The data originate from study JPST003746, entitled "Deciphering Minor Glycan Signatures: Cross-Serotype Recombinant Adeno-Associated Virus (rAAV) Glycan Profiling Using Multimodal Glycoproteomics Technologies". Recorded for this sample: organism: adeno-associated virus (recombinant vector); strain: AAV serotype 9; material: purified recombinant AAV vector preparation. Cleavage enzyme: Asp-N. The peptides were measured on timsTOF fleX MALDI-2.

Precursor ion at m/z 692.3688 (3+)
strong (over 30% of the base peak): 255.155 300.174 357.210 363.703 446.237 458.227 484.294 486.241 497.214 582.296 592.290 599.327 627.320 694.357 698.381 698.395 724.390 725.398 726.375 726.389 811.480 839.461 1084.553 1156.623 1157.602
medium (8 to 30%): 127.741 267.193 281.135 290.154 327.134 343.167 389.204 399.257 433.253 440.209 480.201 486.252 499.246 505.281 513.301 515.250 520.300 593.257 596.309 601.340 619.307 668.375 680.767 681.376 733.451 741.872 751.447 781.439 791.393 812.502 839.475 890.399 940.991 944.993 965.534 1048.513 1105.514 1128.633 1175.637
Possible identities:
  DNARGLVLPGYKYLGPGN[Deamidated]GL	strong
Mods: deamidation on N18; Calculated monoisotopic mass: 2074.0847 Da; Cleavages seen: 9 of 19; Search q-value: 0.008; Order not shown by the fragments: D1-G5, P9-Y11, P16-L20
Identified fragments:
726.389: b7
627.320: b6
458.227: y5
599.327: a6
698.395: a7
1156.623: b11
363.703: b7++
724.390: b13++
497.214: b5-NH3
811.480: a8
839.475: b8
515.250: y6
781.439: y15++
791.393: y8
327.134: internal GPGN[Deamidated]